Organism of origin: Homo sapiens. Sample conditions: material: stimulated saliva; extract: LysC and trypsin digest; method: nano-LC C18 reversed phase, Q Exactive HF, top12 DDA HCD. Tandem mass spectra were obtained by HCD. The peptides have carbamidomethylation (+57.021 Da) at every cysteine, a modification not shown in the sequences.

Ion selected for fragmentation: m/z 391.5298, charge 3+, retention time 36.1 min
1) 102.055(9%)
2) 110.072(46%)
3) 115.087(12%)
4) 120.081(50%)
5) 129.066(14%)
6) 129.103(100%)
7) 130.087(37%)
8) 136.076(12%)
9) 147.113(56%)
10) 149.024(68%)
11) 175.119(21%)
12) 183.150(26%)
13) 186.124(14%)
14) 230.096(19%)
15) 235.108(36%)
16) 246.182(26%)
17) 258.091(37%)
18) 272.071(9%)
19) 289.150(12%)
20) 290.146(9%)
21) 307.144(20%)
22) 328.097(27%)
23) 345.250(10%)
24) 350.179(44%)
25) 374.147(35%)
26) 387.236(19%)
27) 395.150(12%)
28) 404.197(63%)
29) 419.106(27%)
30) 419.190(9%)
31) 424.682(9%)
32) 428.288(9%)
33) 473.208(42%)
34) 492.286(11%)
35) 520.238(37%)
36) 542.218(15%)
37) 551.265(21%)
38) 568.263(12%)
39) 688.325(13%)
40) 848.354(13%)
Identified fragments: {"y(1) +K": 147.113, "y(2) +C": 307.144, "y(3) +P": 404.197, "y(4) +F": 551.265, "y(5) +H": 688.325, "y(6) +C": 848.354, "y(6)^2": 424.682, "y(7)^2 +P": 473.208, "y(1)-H2O": 129.103, "y(1)-NH3": 130.087, "int(PCH)": 395.150, "int(PCHF)": 542.218, "imm H": 110.072, "imm F": 120.081}
Sequence: KVPCHFPCK
Confidence in the match: 99%
Lower-ranked matches: none
Mods: only the fixed ones; Chemical formula: C52H81N15O12S2; Calculated monoisotopic mass: 1171.5631 Da; Mass error: +3.8 ppm; Explained intensity: 47%; Residues the ladder does not order: K1-V2